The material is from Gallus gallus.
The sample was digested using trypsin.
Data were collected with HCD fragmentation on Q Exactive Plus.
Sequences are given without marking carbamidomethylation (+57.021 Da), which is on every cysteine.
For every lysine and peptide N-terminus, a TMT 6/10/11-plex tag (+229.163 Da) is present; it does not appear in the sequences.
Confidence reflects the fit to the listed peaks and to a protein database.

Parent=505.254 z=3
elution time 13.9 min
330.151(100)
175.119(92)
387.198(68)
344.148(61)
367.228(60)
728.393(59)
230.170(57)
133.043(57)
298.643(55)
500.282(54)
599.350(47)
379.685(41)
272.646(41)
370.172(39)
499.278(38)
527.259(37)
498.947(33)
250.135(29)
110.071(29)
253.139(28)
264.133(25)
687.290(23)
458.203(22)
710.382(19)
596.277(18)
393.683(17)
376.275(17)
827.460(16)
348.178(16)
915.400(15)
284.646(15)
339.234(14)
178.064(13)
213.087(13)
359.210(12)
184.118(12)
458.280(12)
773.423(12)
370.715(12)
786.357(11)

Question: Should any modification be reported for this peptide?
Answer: None to report.

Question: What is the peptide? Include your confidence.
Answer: HCCVEVLPDR (confident, 99%)

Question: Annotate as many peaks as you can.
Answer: y1 +R 175.119, y3 +PD 387.198, y4 +L 500.282, y5 +V 599.350, y6 +E 728.393, y7 +V 827.460, b1 +H 367.228, b1(2+) 184.118, b2 +C 527.259, b2(2+) 264.133, b3 +C 687.290, b3(2+) 344.148, b4 +V 786.357, b4(2+) 393.683, b5 +E 915.400, b5(2+) 458.203, y3-NH3 370.172, y6-H2O 710.382, a1 339.234, internal-PD 213.087, immonium H 110.071, immonium C(cam) 133.043, intact tag 230.170

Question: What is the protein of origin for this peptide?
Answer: DEF6 guanine nucleotide exchange factor (DEF6, A0A8V1A6R2), residues 272 to 281.

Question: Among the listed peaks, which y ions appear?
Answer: y1, y3, y4, y5, y6 and y7.